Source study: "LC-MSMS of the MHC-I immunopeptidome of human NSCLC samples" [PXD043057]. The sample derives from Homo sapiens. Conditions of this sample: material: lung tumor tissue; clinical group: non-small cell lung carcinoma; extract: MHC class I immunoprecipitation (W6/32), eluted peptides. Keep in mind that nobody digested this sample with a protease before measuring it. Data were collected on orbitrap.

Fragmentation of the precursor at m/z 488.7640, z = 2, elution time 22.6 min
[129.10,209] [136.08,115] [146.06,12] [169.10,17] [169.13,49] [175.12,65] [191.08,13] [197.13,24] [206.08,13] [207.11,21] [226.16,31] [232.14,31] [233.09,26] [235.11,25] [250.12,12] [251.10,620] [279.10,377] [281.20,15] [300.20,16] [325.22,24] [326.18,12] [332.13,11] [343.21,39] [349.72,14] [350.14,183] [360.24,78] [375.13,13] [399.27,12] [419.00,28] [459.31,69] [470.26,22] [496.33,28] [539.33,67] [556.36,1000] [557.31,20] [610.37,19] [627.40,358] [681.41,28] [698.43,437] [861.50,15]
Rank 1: DYAAPVKGR - 99%
Mods: none
Calculated mass: 975.5138 Da
Precursor mass error: -0.3 ppm
Intensity explained: 88%
Backbone bonds with an ion: 8 of 8
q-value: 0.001
Protein match: Immunoglobulin heavy variable 3-15 (IGHV3-15, A0A0B4J1V0)
Residues: 80-88
Organism: Homo sapiens
What each peak is:
136.08 immonium Y
169.10 int AP
169.13 int PV-28
175.12 y1
197.13 int PV
207.11 int YA-28
232.14 y2
235.11 int YA
251.10 a2
279.10 b2
325.22 int PVK
332.13 b3-18
343.21 y3-17
349.72 y7^2
350.14 b3
360.24 y3
459.31 y4
539.33 y5-17
556.36 y5
610.37 y6-17
627.40 y6
681.41 y7-17
698.43 y7
861.50 y8